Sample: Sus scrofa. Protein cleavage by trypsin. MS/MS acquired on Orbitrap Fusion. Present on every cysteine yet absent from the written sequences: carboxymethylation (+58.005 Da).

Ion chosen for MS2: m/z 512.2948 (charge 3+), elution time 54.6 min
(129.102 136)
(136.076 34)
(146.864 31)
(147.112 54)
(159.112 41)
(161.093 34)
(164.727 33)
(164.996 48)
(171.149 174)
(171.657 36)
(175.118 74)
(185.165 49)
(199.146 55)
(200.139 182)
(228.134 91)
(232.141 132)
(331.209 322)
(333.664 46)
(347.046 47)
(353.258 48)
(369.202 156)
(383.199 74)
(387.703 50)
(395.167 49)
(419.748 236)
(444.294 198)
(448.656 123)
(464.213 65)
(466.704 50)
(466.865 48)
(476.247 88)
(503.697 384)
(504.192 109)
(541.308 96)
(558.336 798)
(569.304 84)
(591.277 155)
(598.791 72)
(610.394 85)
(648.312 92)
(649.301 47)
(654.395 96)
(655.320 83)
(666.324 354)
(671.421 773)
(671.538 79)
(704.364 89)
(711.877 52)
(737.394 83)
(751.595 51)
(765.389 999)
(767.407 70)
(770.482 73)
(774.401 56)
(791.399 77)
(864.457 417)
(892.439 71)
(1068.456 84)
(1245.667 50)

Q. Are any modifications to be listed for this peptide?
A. No.

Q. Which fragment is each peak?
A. 175.118 -> y1 +R; 232.141 -> y2 +G; 331.209 -> y3 +V; 444.294 -> y4 +L; 558.336 -> y5 +N; 671.421 -> y6 +I; 770.482 -> y7 +V; 199.146 -> b2 +VV; 666.324 -> b6; 333.664 -> b6++; 765.389 -> b7 +V; 383.199 -> b7++; 864.457 -> b8 +V; 541.308 -> y5-NH3; 654.395 -> y6-NH3; 648.312 -> b6-H2O; 649.301 -> b6-NH3; 171.149 -> a2; 737.394 -> a7; 200.139 -> int. IN-CO; 228.134 -> int. IN

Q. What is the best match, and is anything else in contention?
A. VVEHSNVVINLVGR
Match confidence: secure

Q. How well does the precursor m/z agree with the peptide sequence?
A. Calc. m/z 512.2949, error -0.1 ppm.

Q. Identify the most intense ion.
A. You are looking at b7 at m/z 765.389, which corresponds to the first 7 residues (VVEHSNV), charge 1+.

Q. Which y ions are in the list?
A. y1, y2, y3, y4, y5, y6 and y7.

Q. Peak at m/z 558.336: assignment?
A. The identity of the m/z 558.336 peak is y5: the last 5 residues (NLVGR), charge 1+.